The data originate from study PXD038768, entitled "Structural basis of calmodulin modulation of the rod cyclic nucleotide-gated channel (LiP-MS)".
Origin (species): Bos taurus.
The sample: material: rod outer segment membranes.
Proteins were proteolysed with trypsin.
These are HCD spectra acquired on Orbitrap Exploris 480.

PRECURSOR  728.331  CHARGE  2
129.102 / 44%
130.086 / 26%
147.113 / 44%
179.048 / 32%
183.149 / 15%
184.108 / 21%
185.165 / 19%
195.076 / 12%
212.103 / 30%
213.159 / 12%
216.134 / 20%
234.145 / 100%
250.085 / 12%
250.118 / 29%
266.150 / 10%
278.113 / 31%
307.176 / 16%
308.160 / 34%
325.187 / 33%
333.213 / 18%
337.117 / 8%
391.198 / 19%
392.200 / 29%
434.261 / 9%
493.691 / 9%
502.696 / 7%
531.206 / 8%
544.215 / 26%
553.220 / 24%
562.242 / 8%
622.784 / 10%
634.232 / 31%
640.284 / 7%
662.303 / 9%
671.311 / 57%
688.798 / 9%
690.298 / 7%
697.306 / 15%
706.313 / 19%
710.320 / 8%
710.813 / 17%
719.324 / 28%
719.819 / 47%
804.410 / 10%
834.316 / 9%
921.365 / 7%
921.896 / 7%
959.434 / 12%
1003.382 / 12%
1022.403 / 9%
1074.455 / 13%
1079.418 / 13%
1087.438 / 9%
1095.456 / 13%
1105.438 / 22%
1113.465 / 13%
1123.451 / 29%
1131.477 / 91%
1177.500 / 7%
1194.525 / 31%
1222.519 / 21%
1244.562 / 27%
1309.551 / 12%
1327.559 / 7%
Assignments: [(147.113, "y1"), (234.145, "y2"), (333.213, "y3"), (434.261, "y4"), (959.434, "y9"), (1074.455, "y10"), (1131.477, "y11"), (1244.562, "y12"), (622.784, "y12^2+"), (671.311, "y13^2+"), (212.103, "b2"), (325.187, "b3"), (834.316, "b8"), (1022.403, "b10"), (1123.451, "b11"), (1222.519, "b12"), (1309.551, "b13"), (129.102, "y1-18"), (130.086, "y1-17"), (216.134, "y2-18"), (804.410, "y8-18"), (1113.465, "y11-18"), (662.303, "y13-18^2+"), (195.076, "b2-17"), (307.176, "b3-18"), (308.160, "b3-17"), (1105.438, "b11-18"), (184.108, "a2"), (1095.456, "a11"), (1194.525, "a12"), (719.324, "prec-18^2+"), (719.819, "prec-17^2+")]
Best candidate: NPLGDDEASTTVSK + a sodium ion in place of a proton (+21.982 Da) (site open) (highly likely)
Source protein: Rhodopsin (RHO, P02699) | Residues: 326-339 | Protein's organism: Bos taurus